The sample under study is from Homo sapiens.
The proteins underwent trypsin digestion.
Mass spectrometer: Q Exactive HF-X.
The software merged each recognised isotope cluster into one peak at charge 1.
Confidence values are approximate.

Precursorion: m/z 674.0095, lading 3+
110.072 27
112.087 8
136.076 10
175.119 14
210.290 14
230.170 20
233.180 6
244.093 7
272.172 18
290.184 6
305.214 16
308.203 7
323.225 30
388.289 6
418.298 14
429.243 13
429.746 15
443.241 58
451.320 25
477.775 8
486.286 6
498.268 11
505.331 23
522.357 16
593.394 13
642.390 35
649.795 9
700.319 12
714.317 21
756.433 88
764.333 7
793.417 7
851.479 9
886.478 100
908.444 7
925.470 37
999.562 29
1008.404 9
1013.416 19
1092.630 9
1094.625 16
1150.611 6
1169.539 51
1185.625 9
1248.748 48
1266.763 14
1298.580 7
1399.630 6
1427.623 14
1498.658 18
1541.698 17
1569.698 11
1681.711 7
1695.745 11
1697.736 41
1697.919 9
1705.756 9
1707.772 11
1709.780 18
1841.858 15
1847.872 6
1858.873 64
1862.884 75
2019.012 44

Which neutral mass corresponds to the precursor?
The expression (m/z − 1.00728) × 3 evaluates to 2019.007 Da.

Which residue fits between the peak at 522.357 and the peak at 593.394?
The residue mass of alanine (A) is 71.037, which matches the gap of 71.037.

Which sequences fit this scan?
- (tmtpro)-GERYDEDEEAAK(tmtpro): 0.99

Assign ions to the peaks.
1169.539 [b(7)]; 925.470 [b(5)]; 451.320 [y(1)]; 505.331 [y(2)-NH3]; 714.317 [b(9)^2+]; 1498.658 [b(10)]; 1541.698 [a(11)]; 522.357 [y(2)]; 305.214 [whole tag]; 1427.623 [b(9)]; 593.394 [y(3)]; 1569.698 [b(11)]; 136.076 [imm Y]; 851.479 [y(5)]; 649.795 [b(8)^2+]; 112.087 [imm R-NH3]; 793.417 [b(4)-NH3]; 908.444 [b(5)-NH3]; 1298.580 [b(8)]; 1399.630 [a(9)]

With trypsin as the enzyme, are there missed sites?
Missed cleavage count: 1; located after R3.

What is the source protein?
Glycogen [starch] synthase, muscle (GYS1, P13807), residues 672 to 683.